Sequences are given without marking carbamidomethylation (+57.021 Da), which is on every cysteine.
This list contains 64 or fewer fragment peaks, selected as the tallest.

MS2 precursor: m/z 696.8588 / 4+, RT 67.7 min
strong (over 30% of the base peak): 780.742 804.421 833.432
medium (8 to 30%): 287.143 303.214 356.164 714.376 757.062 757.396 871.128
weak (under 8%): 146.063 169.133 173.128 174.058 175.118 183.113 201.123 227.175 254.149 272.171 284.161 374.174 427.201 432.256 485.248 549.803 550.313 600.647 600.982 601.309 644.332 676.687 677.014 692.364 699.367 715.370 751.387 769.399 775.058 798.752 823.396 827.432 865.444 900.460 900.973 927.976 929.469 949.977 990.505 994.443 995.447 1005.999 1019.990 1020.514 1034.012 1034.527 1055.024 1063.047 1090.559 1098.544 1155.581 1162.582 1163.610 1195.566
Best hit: (+42.01)-MISAAQLLDELMGRDRNLAPDEKR, probability 99%
Mods: acetylation on the N-terminus; Elemental formula: C116H198N36O39S2; Monoisotopic mass: 2783.4058 Da; Explained intensity: 76%; Bond coverage: 13 of 23; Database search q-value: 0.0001; Residues the ladder does not order: Q6-L7, L8-D9, E10-D15, R16-L18, P20-D21
Fragment annotation:
175.118,y1
303.214,y2
432.256,y3
644.332,y5
715.370,y6
549.803,y9++
900.460,y15++
600.647,y15+++
676.687,y17+++
757.062,y19+++
780.742,y20+++
804.421,y21+++
833.432,y22+++
871.128,y23+++
174.058,b1
287.143,b2
374.174,b3
757.396,b7
714.376,b19+++
827.432,y14-NH3++
1005.999,y17-NH3++
356.164,b3-H2O
427.201,b4-H2O
146.063,a1
692.364,parent-H2O++++
173.128,internal-IS-CO
183.113,internal-IS-H2O
201.123,internal-IS
227.175,internal-LL
600.982,y15+++ isotope

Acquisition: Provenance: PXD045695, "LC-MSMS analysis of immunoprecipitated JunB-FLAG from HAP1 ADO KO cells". Derived from Homo sapiens. Flag-Trap immunoprecipitation of JUNB-FLAG, on-bead reduction (DTT), alkylation (chloroacetamide), overnight Arg-C digestion, C18 desalting; nanoLC (Ultimate 3000, EASY-spray) coupled to Orbitrap Eclipse, label-free DDA. Conditions of this sample: strain: HAP1; material: cells; genotype: ADO knockout, transfected with JUNB-FLAG plasmid; health: chronic myelogenous leukemia derived cell line; treatment: non-targeting control siRNA; dose: 25 nM siRNA; medium: IMDM; extract: JUNB-FLAG immunoprecipitation (Flag-Trap), Arg-C digest. Acquisition details: instrument Orbitrap Eclipse, fragmentation HCD.